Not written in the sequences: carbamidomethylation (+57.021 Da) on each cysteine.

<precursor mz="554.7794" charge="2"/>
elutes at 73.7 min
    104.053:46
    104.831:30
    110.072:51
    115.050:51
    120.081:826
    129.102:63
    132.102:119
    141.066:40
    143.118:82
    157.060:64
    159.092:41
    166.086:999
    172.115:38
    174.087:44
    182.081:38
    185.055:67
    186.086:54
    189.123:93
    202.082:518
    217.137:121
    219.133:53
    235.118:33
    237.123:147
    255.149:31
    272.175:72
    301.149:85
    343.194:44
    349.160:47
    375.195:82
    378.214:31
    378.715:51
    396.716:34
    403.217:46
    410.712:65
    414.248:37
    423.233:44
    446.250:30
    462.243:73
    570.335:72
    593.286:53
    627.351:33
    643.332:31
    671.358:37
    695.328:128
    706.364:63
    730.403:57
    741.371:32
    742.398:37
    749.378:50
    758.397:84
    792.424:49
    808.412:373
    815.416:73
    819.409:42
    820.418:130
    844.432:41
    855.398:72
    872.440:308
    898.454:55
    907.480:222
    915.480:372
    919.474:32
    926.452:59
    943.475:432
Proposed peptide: SNVLRGMGGAF - almost certain, 99%
Formula: C47H77N15O14S | Calculated monoisotopic mass: 1107.5495 Da | Error: -4.7 ppm | Matched intensity: 69% | Backbone bonds with an ion: 9 of 10 | Order not shown by the fragments: S1-N2
Ions assigned:
    104.053:46 "Imm-M"
    104.831:30 "?"
    110.072:51 "?"
    115.050:51 "internal GG"
    120.081:826 "Imm-F"
    129.102:63 "?"
    132.102:119 "?"
    141.066:40 "?"
    143.118:82 "?"
    157.060:64 "?"
    159.092:41 "?"
    166.086:999 "y1"
    172.115:38 "?"
    174.087:44 "a2"
    182.081:38 "?"
    185.055:67 "b2-NH3"
    186.086:54 "internal GGA"
    189.123:93 "?"
    202.082:518 "b2"
    217.137:121 "?"
    219.133:53 "?"
    235.118:33 "?"
    237.123:147 "y2"
    255.149:31 "?"
    272.175:72 "?"
    301.149:85 "b3"
    343.194:44 "?"
    349.160:47 "?"
    375.195:82 "?"
    378.214:31 "?"
    378.715:51 "?"
    396.716:34 "?"
    403.217:46 "?"
    410.712:65 "?"
    414.248:37 "?"
    423.233:44 "?"
    446.250:30 "?"
    462.243:73 "?"
    570.335:72 "b5"
    593.286:53 "?"
    627.351:33 "b6"
    643.332:31 "?"
    671.358:37 "?"
    695.328:128 "y7"
    706.364:63 "?"
    730.403:57 "a7"
    741.371:32 "b7-NH3"
    742.398:37 "?"
    749.378:50 "?"
    758.397:84 "b7"
    792.424:49 "?"
    808.412:373 "y8"
    815.416:73 "b8"
    819.409:42 "?"
    820.418:130 "?"
    844.432:41 "?"
    855.398:72 "?"
    872.440:308 "b9"
    898.454:55 "?"
    907.480:222 "y9"
    915.480:372 "a10"
    919.474:32 "?"
    926.452:59 "b10-NH3"
    943.475:432 "b10"

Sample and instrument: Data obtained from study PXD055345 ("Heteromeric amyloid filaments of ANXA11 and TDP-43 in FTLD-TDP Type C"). The biological source of the sample is Homo sapiens. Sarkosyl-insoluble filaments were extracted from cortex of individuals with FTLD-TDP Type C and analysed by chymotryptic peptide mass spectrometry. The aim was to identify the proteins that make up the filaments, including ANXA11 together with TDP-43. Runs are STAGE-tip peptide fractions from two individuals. Recorded for this sample: material: prefrontal cortex, sarkosyl-insoluble filament extract; clinical group: FTLD-TDP type C; extract: sarkosyl-insoluble, chymotrypsin digest; fraction: 1. The protease used was chymotrypsin. Instrument: Q Exactive Plus, HCD.